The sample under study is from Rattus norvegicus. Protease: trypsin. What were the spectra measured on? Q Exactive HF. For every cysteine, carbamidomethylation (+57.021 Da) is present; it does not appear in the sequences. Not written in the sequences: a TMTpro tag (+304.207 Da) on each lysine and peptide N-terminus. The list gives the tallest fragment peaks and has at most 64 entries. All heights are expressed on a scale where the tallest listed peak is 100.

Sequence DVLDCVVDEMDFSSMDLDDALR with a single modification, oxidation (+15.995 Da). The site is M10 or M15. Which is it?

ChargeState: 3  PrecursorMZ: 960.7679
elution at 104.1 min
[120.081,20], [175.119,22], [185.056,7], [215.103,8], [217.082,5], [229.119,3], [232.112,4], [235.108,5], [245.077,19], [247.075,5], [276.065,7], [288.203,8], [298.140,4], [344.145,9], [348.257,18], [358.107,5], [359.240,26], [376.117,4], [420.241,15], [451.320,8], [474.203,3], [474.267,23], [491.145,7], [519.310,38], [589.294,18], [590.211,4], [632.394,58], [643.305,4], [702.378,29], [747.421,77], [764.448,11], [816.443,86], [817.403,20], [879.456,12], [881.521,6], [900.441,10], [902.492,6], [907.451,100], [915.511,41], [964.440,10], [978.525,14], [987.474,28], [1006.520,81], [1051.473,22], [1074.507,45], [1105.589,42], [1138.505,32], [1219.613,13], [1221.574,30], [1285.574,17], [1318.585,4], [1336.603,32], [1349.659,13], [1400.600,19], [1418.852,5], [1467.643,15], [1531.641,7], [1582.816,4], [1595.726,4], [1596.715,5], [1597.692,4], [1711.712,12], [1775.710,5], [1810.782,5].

On the basis of y9 at 1051.473, y10 at 1138.505 and y12 at 1400.600, the site that fits is M15, not M10. The peptide is DVLDCVVDEMDFSSM[Oxidation]DLDDALR, with the modification on M15.

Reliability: very strong, 99%
Fragment ions: imm F = 120.081; y1 = 175.119; int VD = 215.103; int DE-CO = 217.082; int LD = 229.119; int FS = 235.108; int DE = 245.077; int MD = 247.075; int DC = 276.065; y2 = 288.203; int VDE = 344.145; int DEM-H2O = 358.107; y3 = 359.240; int DEM = 376.117; b1 = 420.241; int DCVV = 474.203; y4 = 474.267; int DEMD = 491.145; b2 = 519.310; y5 = 589.294; b3 = 632.394; y6 = 702.378; b4 = 747.421; y7 = 817.403; a5 = 879.456; y8-CH4SO = 900.441; b5 = 907.451; y8 = 964.440; a6 = 978.525; y9-CH4SO = 987.474; b6 = 1006.520; y9 = 1051.473; y10-CH4SO = 1074.507; b7 = 1105.589; y10 = 1138.505; y11-CH4SO = 1221.574; y11 = 1285.574; y12-CH4SO = 1336.603; b9 = 1349.659; y12 = 1400.600; y13-CH4SO = 1467.643; y13 = 1531.641; b11 = 1595.726; y15-CH4SO = 1711.712; y15 = 1775.710; y16-CH4SO = 1810.782